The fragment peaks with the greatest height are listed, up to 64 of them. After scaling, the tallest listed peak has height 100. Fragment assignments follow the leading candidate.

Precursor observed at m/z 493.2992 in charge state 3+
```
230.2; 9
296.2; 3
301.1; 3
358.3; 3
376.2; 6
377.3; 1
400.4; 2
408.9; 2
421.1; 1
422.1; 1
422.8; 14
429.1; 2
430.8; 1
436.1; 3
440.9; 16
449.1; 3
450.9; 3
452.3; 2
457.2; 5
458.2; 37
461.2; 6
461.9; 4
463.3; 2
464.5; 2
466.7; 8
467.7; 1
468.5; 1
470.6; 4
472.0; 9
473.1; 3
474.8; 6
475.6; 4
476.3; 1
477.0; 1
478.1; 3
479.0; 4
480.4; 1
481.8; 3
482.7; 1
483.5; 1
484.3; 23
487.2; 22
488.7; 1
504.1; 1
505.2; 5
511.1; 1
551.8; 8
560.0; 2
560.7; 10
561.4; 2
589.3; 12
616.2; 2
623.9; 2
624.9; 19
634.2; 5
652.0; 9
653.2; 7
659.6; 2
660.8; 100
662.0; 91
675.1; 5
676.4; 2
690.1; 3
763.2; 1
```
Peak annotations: 376.2 y1 +K[TMT6plex]; 505.2 y2 +E; 634.2 y3 +E; 560.7 y5^2 +K[TMT6plex]E; 589.3 y6^2 +G; 301.1 b1 +[TMT6plex]-A; 422.8 b4^2 +GK[TMT6plex]E; 377.3 y1 M+1
Putative peptide: [TMT6plex]-AGK[TMT6plex]EEEK[TMT6plex]
ID confidence: highly likely
Modified residues: a TMT 6/10/11-plex tag on the N-terminus, a TMT 6/10/11-plex tag on K3 and a TMT 6/10/11-plex tag on K7 | Molecular formula: C56[13C]12H115N12[15N]3O20 | Monoisotopic mass: 1476.8756 Da | Precursor mass error: +0.1 ppm | Cleavages seen: 5 of 6 | Source protein: Remodeling and spacing factor 1 (Rsf1, E9PWW9) | Position in protein: 765-771 | Order not fixed by the main ion series: K3-E4

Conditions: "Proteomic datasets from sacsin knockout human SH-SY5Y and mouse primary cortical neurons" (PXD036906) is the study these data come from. Sample species: Mus musculus. Digestion enzyme: trypsin. Fragmented by CID. Fragments were measured at unit resolution, so match them within 0.5 m/z.